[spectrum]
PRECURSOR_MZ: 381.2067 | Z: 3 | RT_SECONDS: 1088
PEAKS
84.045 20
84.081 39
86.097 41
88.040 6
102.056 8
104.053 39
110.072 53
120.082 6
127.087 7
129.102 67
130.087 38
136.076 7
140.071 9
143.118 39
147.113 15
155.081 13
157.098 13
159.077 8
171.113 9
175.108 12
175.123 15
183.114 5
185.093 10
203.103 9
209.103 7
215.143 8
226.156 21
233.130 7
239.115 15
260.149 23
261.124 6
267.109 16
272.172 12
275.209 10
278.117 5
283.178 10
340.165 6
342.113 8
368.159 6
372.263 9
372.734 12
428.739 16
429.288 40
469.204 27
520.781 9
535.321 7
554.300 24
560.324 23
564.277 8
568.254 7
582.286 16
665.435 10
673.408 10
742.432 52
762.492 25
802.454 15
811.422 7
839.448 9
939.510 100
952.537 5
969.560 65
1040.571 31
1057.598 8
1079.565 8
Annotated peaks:
mz,ion
147.113,y1
275.209,y2
372.263,y3
429.288,y4
215.143,y4^2+
560.324,y5
673.408,y6
802.454,y7
939.510,y8
1040.571,y9
520.781,y9^2+
203.103,b2
340.165,b3
469.204,b4
582.286,b5
129.102,y1-H2O
130.087,y1-NH3
185.093,b2-H2O
564.277,b5-H2O
175.108,a2
127.087,int. GP-CO
155.081,int. GP
226.156,int. PK
239.115,int. TH
267.109,int. HE
283.178,int. GPK
368.159,int. THE
84.045,imm E-H2O
84.081,imm K-NH3
86.097,imm L/I
102.056,imm E
104.053,imm M
110.072,imm H
First choice: TTHEIMGPKK 0.99
Modifications: none
Monoisotopic mass: 1140.5961 Da
Matched intensity: 63%
Bond coverage: 9 of 9
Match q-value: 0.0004
Protein match: Phosphatidylinositol-binding clathrin assembly protein (PICALM, Q13492)
Protein positions: 30-39
Organism: Homo sapiens
Measured neutral mass: 1140.598 Da
Order taken from the database: none

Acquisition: Sampled organism(s): Homo sapiens. The sample: extract: MHC class I immunoprecipitated peptides. The peptides were not produced by a protease digestion step. Mass spectrometer used: orbitrap.